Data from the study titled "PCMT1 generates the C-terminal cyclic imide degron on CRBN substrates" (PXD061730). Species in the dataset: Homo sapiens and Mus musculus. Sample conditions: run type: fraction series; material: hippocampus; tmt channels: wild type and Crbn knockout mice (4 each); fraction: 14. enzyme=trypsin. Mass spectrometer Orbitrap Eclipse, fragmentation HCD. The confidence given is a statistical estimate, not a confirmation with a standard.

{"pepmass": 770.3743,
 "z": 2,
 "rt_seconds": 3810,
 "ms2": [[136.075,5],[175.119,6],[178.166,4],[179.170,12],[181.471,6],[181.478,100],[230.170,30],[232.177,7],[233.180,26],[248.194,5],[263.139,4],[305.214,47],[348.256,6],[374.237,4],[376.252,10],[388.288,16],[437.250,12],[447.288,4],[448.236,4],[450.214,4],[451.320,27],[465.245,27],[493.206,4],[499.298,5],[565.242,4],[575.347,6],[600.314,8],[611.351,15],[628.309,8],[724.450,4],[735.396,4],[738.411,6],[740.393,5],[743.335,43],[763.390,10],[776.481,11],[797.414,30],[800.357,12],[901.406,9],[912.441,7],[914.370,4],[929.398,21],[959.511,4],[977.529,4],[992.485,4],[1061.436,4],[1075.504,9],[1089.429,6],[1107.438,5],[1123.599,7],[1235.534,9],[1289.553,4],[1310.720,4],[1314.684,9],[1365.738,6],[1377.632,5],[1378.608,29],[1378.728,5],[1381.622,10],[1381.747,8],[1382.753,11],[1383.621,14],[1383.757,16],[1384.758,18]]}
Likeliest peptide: [TMTpro]-C[Carbamidomethyl]YN[Deamidated]GEC[Carbamidomethyl]K[TMTpro]
Reliability: very strong, 99%
Modified residues: a TMTpro tag on the N-terminus, carbamidomethylation on C1, deamidation on N3, carbamidomethylation on C6 and a TMTpro tag on K7
Molecular formula: C52[13C]14H104N12[15N]4O21S2
Mass error: -0.9 ppm
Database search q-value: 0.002
Observed mass: 1538.734 Da
Order taken from the database: none
Peak annotations: 305.21 -> intact tag, 743.34 -> b3, 797.41 -> y4, 465.25 -> b1, 451.32 -> y1, 929.40 -> b5, 611.35 -> y2, 800.36 -> b4, 437.25 -> a1, 1075.50 -> y6, 901.41 -> a5, 600.31 -> a2, 628.31 -> b2, 912.44 -> y5, 1089.43 -> b6, 136.08 -> immonium Y, 740.39 -> y3, 1061.44 -> a6